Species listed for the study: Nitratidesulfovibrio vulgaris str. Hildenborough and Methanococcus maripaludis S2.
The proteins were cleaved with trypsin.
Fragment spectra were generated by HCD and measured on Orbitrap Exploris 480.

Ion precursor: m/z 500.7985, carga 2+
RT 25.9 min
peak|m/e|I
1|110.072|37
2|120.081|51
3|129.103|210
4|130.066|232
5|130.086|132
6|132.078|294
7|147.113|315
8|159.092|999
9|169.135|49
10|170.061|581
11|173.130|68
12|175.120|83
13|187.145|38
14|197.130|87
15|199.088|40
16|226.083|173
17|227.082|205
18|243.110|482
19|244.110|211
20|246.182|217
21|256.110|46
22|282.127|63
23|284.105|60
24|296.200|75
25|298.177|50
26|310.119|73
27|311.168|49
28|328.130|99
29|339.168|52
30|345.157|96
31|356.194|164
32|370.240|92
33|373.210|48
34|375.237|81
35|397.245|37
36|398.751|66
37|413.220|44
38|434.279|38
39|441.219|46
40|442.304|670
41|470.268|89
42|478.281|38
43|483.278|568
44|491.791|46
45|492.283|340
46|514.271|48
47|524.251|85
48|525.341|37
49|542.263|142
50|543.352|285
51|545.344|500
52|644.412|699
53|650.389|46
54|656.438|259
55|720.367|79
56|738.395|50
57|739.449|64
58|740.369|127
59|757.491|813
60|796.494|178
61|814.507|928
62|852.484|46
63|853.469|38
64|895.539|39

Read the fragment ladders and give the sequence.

The neutral mass of the precursor (m/z 500.7985, 2+) is 999.582 Da.

Stepping through the y ions from the C-terminus, beginning from water plus a proton (19.018):
y1 147.113: +128.095 = K
y2 246.182: +99.069 = V
y4 442.304: +196.122 = a gap (could be P + V, in either order)
y5 543.352: +101.048 = T
y6 656.438: +113.086 = L/I
y7 757.491: +101.053 = T
y8 814.507: +57.016 = G
Mass difference, last y ion to MH+: 186.08 = W

b ladder as read from the N-terminus, with a proton (1.007) as the base:
b2 244.110: +243.103 = a gap (could be D + K, or D + Q, or E + N, or G + W, in either order)
b3 345.157: +101.047 = T

Sequence with mass gaps: WGTLT(196.122 Da)VK. I and L are not distinguished.

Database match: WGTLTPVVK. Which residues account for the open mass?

PV accounts for the 196.122 gap (calc. 196.121).
Peptide mass: 999.575 Da (calculated).

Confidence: 99%
Fragment annotation: y(1) = 147.113 | y(2) = 246.182 | y(4) = 442.304 | y(5) = 543.352 | y(6) = 656.438 | y(7) = 757.491 | y(8) = 814.507 | b(2) = 244.110 | b(3) = 345.157 | y(1)-H2O = 129.103 | y(1)-NH3 = 130.086 | y(5)-H2O = 525.341 | y(7)-H2O^2+ = 370.240 | y(8)-H2O = 796.494 | y(8)-H2O^2+ = 398.751 | prec-H2O^2+ = 491.791 | prec-NH3^2+ = 492.283 | int PV-CO = 169.135 | int PV = 197.130 | int PVV = 296.200 | int TPV = 298.177 | int GTLT = 373.210 | int TPVV = 397.245 | imm W = 159.092
Further peaks fit a co-eluting peptide: NQIVGILSR/2 at m/z 500.30, with y(1) = 175.120 | b(2) = 243.110 | b(3) = 356.194 | y(3) = 375.237 | y(5) = 545.344 | y(6) = 644.412